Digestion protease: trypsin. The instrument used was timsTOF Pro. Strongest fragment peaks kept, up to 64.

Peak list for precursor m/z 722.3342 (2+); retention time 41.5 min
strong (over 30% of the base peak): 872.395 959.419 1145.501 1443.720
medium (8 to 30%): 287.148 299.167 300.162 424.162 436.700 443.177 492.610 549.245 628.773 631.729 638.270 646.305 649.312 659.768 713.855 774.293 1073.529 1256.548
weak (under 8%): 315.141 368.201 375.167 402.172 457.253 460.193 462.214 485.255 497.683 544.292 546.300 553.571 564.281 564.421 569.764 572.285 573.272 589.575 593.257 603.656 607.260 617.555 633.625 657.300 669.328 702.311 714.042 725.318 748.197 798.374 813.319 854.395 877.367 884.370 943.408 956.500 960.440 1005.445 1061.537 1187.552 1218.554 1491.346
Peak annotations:
462.214: y4
549.245: y5 +S
646.305: y6 +P
872.395: y8 +PE
436.700: y8^2
959.419: y9 +S
1145.501: y10 +W
299.167: b3 +GLQ
485.255: b4 +W
572.285: b5 +S
669.328: b6 +P
798.374: b7 +E
315.141: y6-NH3^2
854.395: y8-H2O
1256.548: y11-NH3
628.773: y11-NH3^2
457.253: a4
402.172: int. QWS
443.177: int. EPSE
Shortlist:
* GLQWSPEPSEADK	almost certain
Chemical formula: C63H94N16O23; Calculated mass: 1442.6678 Da; Matched intensity: 47%; Bonds covered: 7 of 12; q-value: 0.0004